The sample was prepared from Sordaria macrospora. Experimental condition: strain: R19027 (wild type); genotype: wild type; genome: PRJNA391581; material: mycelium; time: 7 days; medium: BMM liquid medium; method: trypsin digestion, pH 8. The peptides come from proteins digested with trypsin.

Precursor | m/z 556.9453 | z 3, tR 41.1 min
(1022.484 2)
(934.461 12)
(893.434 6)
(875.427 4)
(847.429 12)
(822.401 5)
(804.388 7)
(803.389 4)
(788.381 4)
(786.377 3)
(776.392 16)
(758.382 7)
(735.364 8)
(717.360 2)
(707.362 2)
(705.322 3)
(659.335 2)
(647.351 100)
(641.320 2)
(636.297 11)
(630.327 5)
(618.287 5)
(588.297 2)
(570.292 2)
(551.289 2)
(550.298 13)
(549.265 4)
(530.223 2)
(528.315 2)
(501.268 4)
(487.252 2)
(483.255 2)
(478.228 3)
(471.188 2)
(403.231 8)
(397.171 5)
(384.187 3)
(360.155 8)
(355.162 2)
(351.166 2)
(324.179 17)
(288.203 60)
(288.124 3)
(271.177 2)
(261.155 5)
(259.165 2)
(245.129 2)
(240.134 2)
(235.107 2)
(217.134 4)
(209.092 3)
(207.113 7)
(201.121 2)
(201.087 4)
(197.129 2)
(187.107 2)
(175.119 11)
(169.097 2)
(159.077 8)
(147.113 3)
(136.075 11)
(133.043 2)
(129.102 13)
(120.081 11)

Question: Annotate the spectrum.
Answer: 175.119 y1, 288.203 y2, 403.231 y3, 550.298 y4, 647.351 y5, 324.179 y5^2, 776.392 y6, 847.429 y7, 934.461 y8, 235.107 b2, 478.228 b4, 549.265 b5, 636.297 b6, 735.364 b7, 822.401 b8, 893.434 b9, 1022.484 b10, 271.177 y2-17, 630.327 y5-17, 758.382 y6-18, 618.287 b6-18, 717.360 b7-18, 804.388 b8-18, 875.427 b9-18, 207.113 a2, 159.077 internal-AS, 169.097 internal-SV-18, 187.107 internal-SV, 201.087 internal-AE, 217.134 internal-PF-28, 245.129 internal-PF, 360.155 internal-PFD, 120.081 immonium F, 136.075 immonium Y

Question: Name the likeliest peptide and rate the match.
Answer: AYKDASVSAEPFDIR
ID confidence: 99%